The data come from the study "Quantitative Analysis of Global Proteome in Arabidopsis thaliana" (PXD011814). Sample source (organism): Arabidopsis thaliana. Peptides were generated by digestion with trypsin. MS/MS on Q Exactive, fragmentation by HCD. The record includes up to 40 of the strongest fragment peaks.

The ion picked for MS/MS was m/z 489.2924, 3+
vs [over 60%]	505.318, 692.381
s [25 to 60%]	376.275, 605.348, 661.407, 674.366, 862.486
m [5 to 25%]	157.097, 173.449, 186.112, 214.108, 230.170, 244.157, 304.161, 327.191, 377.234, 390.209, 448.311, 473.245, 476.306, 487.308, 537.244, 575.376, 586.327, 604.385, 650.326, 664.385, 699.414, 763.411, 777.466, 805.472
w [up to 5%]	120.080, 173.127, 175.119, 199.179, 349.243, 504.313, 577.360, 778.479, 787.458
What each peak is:
imm. F 120.080
int(GV) 157.097
intact tag 230.170
y2-18(2+) 244.157
a1 349.243
y1 376.275
b1 377.234
a2 448.311
b2 476.306
y2-18 487.308
y2 505.318
y3 604.385
b3 605.348
y4 661.407
a4 664.385
b4-18 674.366
b4 692.381
a5 777.466
b5-18 787.458
b5 805.472
b6 862.486
Proposed peptides:
1. [+229.1629]-FVESLGVEK[+229.1629] - 99%
Modified residues: a TMT 6/10/11-plex tag on the N-terminus and a TMT 6/10/11-plex tag on K9
Elemental formula: C62[13C]8H114N12[15N]2O19
Theoretical neutral mass: 1464.8594 Da
Precursor mass error: -2.7 ppm
Explained intensity: 78%
Backbone bonds with an ion: 8 of 8
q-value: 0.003
Precursor neutral mass: 1464.855 Da